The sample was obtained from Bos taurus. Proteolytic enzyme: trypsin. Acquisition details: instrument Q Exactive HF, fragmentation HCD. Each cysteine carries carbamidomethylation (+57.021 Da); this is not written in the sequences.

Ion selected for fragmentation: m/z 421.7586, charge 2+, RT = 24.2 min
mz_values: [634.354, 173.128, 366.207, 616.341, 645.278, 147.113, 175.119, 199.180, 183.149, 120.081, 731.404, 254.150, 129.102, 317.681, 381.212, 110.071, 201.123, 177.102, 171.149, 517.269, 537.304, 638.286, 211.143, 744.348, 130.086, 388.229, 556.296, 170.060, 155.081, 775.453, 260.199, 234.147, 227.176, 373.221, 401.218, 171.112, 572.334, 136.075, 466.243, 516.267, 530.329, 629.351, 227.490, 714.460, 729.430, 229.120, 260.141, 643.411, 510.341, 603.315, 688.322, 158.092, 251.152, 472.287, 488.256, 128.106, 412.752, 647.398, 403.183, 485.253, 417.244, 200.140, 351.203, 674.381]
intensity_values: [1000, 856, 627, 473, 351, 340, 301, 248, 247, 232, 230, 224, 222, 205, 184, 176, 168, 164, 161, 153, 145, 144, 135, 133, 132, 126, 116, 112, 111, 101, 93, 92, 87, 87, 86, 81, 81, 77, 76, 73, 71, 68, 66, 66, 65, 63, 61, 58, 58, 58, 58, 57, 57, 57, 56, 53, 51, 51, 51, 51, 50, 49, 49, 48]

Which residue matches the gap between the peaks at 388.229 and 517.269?
The spacing of 129.040 matches glutamate (E), whose residue mass is 129.043.

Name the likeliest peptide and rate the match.
LIVEVGGR 0.99

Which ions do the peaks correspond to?
y_6 (616.341) | y_1 (175.119) | a_2 (199.180) | y_5 (517.269) | y_4 (388.229) | b_2 (227.176) | y_7 (729.430) | y_1-NH3 (158.092) | precursor-H2O²⁺ (412.752)
Probably co-isolated: IPPGVFSK (2+), giving y_1 (147.113) | b_2 (211.143) | y_2 (234.147) | y_3 (381.212) | y_5 (537.304) | y_6 (634.354) | y_7 (731.404)